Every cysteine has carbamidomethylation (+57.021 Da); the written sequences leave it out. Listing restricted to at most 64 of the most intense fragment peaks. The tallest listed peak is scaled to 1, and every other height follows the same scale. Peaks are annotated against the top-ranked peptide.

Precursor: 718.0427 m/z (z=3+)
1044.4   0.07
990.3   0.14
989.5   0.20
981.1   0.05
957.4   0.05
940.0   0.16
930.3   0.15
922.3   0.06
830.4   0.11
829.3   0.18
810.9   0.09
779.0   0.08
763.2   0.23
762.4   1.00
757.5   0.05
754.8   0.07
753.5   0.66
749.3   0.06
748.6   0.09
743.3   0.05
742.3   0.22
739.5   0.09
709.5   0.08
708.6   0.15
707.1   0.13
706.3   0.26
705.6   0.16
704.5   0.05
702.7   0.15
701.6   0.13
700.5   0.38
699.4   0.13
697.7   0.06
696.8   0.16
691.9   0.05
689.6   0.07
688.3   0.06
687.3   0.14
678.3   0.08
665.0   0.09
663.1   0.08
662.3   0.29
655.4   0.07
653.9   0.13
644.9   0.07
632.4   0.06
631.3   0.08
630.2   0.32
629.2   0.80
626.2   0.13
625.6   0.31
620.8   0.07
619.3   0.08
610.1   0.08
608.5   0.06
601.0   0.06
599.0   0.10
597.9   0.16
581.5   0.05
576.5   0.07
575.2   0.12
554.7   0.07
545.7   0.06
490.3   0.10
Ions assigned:
629.2 y5
742.3 y6 +L
829.3 y7 +S
957.4 y8 +Q
1044.4 y9 +S
490.3 b9 2+
554.7 b10 2+ +E
662.3 b12 2+ +SQ
706.3 b13 2+ +S
762.4 b14 2+ +L
810.9 b15 2+ +P
940.0 b17 2+ +EE
989.5 b18 2+ +V
696.8 b13-H2O 2+
753.5 b14-H2O 2+
630.2 y5 isotope
743.3 y6 isotope
830.4 y7 isotope
First choice: GHLRPAVFTESQSLPEEVR (confidence 0.99)
Modified residues: none | Elemental formula: C94H150N28O30 | Monoisotopic mass: 2151.1073 Da | Intensity explained: 50% | Bonds covered: 9 of 18 | Neutral mass: 2151.106 Da | Order not shown by the fragments: G1-T9

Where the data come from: The protease used was trypsin. Fragmented using CID. Expect fragment mass errors of up to 0.5 m/z.